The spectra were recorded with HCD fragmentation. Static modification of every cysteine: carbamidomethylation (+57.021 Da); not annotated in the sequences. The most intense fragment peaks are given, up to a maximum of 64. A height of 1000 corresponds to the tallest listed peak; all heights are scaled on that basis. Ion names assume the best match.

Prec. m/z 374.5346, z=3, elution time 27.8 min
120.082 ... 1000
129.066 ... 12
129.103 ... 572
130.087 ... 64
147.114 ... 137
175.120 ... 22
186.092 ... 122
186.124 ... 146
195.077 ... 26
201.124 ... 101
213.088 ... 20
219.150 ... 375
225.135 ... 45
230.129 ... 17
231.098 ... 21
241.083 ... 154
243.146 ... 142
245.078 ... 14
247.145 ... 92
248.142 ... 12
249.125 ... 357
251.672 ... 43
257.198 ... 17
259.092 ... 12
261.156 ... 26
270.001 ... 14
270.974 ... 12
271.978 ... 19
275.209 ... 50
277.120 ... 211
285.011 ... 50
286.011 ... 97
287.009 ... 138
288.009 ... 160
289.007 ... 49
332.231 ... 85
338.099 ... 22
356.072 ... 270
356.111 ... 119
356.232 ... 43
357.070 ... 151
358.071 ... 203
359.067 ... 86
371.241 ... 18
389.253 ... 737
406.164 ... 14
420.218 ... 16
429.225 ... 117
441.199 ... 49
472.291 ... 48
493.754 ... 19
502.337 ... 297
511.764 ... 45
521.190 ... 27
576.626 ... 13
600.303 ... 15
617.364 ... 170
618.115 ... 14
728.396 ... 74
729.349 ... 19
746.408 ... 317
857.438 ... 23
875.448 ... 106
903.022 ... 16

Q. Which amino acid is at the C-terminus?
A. Lysine [K].

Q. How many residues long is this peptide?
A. 10 amino acid residues.

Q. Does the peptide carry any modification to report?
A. Nope.

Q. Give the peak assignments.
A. {"immonium F": 120.082, "y1-H2O+": 129.103, "y1-NH3+": 130.087, "y1+": 147.114, "GK internal": 186.124, "a2+": 219.150, "EE-CO internal": 231.098, "EE-H2O internal": 241.083, "GGK internal": 243.146, "ED internal": 245.078, "b2+": 247.145, "FE-CO internal": 249.125, "y5++": 251.672, "y2-H2O+": 257.198, "EE internal": 259.092, "y2+": 275.209, "FE internal": 277.120, "y3+": 332.231, "IGGK internal": 356.232, "y4-H2O+": 371.241, "y4+": 389.253, "FEE internal": 406.164, "y8-H2O++": 429.225, "y5+": 502.337, "y9++": 511.764, "FEED internal": 521.190, "y6+": 617.364, "y7-H2O+": 728.396, "y7+": 746.408, "y8-H2O+": 857.438, "y8+": 875.448}

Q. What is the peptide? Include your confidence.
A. VFEEDIGGKK
Conf.: confident

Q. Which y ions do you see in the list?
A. y1, y2, y3, y4, y5, y6, y7, y8 and y9.

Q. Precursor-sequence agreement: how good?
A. Compared with the calculated m/z (374.5328), the error amounts to +4.9 ppm.

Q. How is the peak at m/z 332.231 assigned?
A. m/z: 332.231 | Ion: y3+ | Description: the last 3 residues (GKK), charge 1+